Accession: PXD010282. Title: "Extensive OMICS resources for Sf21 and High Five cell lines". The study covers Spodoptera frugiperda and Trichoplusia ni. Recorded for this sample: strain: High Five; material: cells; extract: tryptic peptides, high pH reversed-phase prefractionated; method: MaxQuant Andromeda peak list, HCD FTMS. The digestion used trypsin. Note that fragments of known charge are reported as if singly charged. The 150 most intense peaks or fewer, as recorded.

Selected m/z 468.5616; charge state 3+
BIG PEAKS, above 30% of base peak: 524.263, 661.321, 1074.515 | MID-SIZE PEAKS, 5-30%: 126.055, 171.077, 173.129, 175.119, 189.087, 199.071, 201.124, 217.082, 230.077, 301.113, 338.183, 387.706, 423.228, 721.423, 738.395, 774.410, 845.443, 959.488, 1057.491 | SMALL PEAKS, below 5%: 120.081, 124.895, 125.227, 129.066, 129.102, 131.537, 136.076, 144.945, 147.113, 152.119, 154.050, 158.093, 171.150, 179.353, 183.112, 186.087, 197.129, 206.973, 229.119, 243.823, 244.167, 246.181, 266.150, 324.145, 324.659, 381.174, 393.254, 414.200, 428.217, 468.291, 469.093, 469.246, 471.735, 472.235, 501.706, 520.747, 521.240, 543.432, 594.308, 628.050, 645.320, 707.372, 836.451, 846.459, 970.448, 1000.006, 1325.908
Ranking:
#1 ESLDNAIHWYR, 99%
Modifications: none | Calculated monoisotopic mass: 1402.6630 Da | Precursor mass error: +0.0 ppm | Intensity explained: 78% | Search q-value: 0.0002 | Neutral mass: 1402.663 Da | Residues the ladder does not order: E1-S2
Peak annotations:
175.119	y1
338.183	y2
524.263	y3
661.321	y4
774.410	y5
387.706	y5^2+
845.443	y6
423.228	y6^2+
959.488	y7
1074.515	y8
594.308	y9^2+
217.082	b2
158.093	y1-NH3
471.735	y7-NH3^2+
1057.491	y8-NH3
199.071	b2-H2O
189.087	a2
173.129	int SL-CO
183.112	int SL-H2O
186.087	int NA
201.124	int SL
229.119	int LD
230.077	int DN
301.113	int DNA
324.145	int HW
414.200	int LDNA
136.076	immonium Y
472.235	y7-NH3^2+ isotope